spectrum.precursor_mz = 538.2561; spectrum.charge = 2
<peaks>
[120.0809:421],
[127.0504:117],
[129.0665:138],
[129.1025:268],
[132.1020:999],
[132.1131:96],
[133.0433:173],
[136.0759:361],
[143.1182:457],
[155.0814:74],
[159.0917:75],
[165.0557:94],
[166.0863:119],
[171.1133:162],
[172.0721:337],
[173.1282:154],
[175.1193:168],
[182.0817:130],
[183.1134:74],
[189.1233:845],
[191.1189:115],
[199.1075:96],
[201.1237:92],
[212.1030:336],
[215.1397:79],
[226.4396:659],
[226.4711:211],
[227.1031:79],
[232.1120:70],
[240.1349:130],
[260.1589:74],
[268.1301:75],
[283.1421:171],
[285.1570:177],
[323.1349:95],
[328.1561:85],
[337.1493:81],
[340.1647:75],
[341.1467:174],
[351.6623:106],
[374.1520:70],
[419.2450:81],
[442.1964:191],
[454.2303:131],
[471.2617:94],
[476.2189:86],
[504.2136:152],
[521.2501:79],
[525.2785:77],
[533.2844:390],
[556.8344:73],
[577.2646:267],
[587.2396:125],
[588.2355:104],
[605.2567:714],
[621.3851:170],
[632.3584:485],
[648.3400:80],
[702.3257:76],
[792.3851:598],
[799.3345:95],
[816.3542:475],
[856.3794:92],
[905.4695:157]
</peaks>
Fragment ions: 132.10 (y1), 136.08 (immonium Y), 171.11 (a2), 189.12 (y2), 199.11 (b2), 260.16 (y3), 283.14 (PNA internal), 323.13 (PEN-H2O internal), 340.16 (PNAG internal), 341.15 (PEN internal), 442.20 (b4), 454.23 (y5-NH3), 471.26 (y5), 577.26 (a5), 587.24 (b5-H2O), 588.24 (b5-NH3), 605.26 (b5), 799.33 (b7-NH3), 816.35 (b7)
Peptide: TPENYPNAGL - very strong
Elemental formula: C47H70N12O17 | Mass error: -0.5 ppm | Intensity explained: 40% | Bonds covered: 6 of 9 | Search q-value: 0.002 | Precursor neutral mass: 1074.498 Da | Order not fixed by the main ion series: T1-P2, E3-N4, P6-N7

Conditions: Material from Homo sapiens was analysed. The sample: material: decellularized placental extracellular matrix. Proteolysis was carried out with trypsin. The experiment used Orbitrap Exploris 480 as its mass spectrometer.